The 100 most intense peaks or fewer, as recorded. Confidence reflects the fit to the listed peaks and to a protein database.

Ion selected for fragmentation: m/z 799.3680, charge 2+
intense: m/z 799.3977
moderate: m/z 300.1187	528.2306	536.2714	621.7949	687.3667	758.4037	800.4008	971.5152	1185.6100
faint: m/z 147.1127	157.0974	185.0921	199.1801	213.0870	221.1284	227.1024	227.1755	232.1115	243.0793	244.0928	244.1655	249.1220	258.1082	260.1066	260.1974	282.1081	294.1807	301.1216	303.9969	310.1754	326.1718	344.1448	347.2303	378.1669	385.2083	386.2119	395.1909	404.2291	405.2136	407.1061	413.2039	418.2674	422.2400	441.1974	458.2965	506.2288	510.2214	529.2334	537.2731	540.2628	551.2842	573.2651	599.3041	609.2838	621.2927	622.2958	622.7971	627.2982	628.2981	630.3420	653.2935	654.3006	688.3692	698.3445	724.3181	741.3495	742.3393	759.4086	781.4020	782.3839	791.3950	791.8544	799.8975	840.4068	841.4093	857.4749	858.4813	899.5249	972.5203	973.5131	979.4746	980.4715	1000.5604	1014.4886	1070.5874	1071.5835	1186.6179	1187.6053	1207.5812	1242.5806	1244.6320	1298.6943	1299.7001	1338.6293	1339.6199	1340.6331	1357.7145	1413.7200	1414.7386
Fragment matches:
m/z 147.1127: y1+ +K
m/z 310.1754: y2+ +Y
m/z 536.2714: y4+ +PE
m/z 979.4746: y8+
m/z 1207.5812: y10+ +DL
m/z 1338.6293: y11+ +M
m/z 260.1066: b2+ +VC(+57.02)
m/z 232.1115: a2+
m/z 537.2731: y4+ isotope
m/z 980.4715: y8+ isotope
Best match: VC(+57.02)MDLNETVPEYK
P(correct): 90%
Mods: carbamidomethylation on C2 | Elemental formula: C68H108N16O24S2 | Monoisotopic mass: 1596.7164 Da | Share of listed intensity explained: 8% | Protein match: Guanine deaminase (GDA, A0AAA9S969) | Location: 169-181 | Protein's organism: Bos taurus | Order not shown by the fragments: V1-C2, D4-L5, N6-V9, P10-E11

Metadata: Organism: Bos taurus. The enzyme used for digestion was trypsin. MS instrument: Q Exactive HF | fragmentation: HCD.